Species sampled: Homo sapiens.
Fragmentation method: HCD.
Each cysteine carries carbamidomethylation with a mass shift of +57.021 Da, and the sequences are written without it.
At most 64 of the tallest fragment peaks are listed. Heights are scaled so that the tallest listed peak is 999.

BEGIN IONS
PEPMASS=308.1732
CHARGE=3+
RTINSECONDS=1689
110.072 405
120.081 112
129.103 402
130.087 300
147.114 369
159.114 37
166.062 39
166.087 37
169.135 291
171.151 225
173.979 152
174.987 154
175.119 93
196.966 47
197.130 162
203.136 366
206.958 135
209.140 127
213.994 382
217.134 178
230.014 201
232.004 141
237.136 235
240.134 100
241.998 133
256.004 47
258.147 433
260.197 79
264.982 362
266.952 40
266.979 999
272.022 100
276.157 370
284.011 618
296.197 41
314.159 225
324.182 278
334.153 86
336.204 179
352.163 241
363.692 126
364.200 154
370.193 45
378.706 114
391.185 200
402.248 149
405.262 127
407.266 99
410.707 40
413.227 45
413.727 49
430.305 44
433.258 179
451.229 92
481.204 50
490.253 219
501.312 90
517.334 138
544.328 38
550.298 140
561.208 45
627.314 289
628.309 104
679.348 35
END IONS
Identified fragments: 147.114 [y1 +K], 276.157 [y2 +E], 391.185 [y3 +D], 490.253 [y4 +V], 627.314 [y5 +H], 314.159 [y5^2], 363.692 [y6^2 +V], 413.227 [y7^2 +V], 197.130 [b2 +PV], 296.197 [b3 +V], 433.258 [b4 +H], 217.134 [b4^2], 324.182 [b6^2 +VD], 129.103 [y1-H2O], 130.087 [y1-NH3], 258.147 [y2-H2O], 169.135 [a2], 405.262 [a4], 336.204 [internal VVH], 352.163 [internal HVD], 481.204 [internal HVDE], 110.072 [H immonium]
Sequence: PVVHVDEK [0.99]
Modifications: none | Formula: C41H67N11O13 | Calculated monoisotopic mass: 921.4920 Da | Matched intensity: 44% | Bonds covered: 7 of 7